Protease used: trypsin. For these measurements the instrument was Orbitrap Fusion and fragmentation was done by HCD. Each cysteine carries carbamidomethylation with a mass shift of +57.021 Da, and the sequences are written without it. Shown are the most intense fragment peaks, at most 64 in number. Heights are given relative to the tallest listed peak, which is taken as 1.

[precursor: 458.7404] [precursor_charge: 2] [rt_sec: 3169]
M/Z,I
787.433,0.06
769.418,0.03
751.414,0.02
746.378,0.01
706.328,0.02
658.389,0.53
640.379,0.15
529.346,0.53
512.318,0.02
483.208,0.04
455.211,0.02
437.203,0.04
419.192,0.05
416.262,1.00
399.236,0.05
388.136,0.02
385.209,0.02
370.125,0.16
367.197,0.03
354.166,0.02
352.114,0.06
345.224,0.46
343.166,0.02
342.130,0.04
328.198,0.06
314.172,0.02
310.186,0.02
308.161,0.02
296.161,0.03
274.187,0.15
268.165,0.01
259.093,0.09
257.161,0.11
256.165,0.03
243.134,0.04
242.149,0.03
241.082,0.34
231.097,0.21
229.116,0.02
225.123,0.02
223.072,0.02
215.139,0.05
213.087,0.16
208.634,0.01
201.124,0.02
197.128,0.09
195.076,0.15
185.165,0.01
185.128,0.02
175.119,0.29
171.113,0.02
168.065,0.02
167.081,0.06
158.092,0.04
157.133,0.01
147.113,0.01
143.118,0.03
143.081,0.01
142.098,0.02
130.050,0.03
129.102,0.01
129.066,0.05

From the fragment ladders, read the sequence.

For the precursor at m/z 458.7404 in charge state 2+, the neutral mass is 915.466 Da.

y-ion series, C-terminus onward, starting at 19.018 (water plus a proton):
y1 175.119: +156.101 = R
y2 274.187: +99.068 = V
y3 345.224: +71.037 = A
y4 416.262: +71.038 = A
y5 529.346: +113.084 = L/I
y6 658.389: +129.043 = E
y7 787.433: +129.044 = E
Interval from the last y ion to the full peptide (MH+): 129.04 = E

Reading from the N-terminal end, the b series starts at a proton (1.007):
b2 259.093: +258.086 = tentatively E + E
b3 388.136: +129.043 = E

Match: EEELAAVR, calculated mass 915.466 Da. The mass differences alone cannot distinguish L from I.

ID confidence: almost certain, 99%
Annotated peaks:
ion	m/z
int. AA	143.081
int. AV-CO	143.118
int. LA-CO	157.133
y1-NH3	158.092
int. AV	171.113
y1	175.119
int. LA	185.128
y4++	208.634
int. EL-CO	215.139
int. EL-H2O	225.123
a2	231.097
b2-H2O	241.082
int. AAV	242.149
int. EL	243.134
int. LAA	256.165
y2-NH3	257.161
b2	259.093
y2	274.187
int. ELA-H2O	296.161
int. ELA	314.172
y3-NH3	328.198
y3	345.224
b3-H2O	370.125
int. ELAA	385.209
b3	388.136
y4-NH3	399.236
y4	416.262
b4-H2O	483.208
y5-NH3	512.318
y5	529.346
y6-H2O	640.379
y6	658.389
y7-H2O	769.418
y7	787.433